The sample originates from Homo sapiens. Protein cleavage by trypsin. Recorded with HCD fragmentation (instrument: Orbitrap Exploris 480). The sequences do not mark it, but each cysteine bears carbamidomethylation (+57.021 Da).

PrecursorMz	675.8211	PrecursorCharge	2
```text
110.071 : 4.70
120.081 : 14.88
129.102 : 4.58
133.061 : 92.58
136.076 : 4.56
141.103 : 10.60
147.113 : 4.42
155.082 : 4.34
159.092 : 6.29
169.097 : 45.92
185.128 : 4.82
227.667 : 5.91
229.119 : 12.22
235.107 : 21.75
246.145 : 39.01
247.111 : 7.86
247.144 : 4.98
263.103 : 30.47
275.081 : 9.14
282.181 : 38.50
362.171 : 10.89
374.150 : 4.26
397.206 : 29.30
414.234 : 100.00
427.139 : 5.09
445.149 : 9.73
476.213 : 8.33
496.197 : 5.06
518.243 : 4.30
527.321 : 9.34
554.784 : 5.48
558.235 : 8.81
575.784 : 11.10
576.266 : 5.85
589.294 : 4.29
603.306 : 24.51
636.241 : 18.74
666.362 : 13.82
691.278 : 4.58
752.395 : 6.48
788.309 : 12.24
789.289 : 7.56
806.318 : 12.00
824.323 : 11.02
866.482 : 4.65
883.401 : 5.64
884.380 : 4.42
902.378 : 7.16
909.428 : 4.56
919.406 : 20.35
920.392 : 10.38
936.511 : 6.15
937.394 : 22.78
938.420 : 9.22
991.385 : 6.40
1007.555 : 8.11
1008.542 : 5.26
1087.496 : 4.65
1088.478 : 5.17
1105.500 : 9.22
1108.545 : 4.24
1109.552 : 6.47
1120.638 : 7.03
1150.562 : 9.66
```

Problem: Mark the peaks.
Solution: 120.08 is imm(F), 133.06 is y1, 141.10 is internal-PA-28, 169.10 is internal-PA, 185.13 is internal-AL, 229.12 is y2-17, 235.11 is a2, 246.15 is y2, 247.14 is internal-FV, 263.10 is b2, 275.08 is internal-NC, 282.18 is internal-LPA, 362.17 is b3, 374.15 is internal-VNC, 397.21 is y4-17, 414.23 is y4, 476.21 is b4, 527.32 is y5, 636.24 is b5, 806.32 is b7-18, 824.32 is b7, 919.41 is b8-18, 920.39 is b8-17, 1087.50 is b10-18, 1088.48 is b10-17, 1105.50 is b10

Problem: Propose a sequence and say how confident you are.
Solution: DFVNCSTLPALN 99%

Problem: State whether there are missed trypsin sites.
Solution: Missed cleavages: none.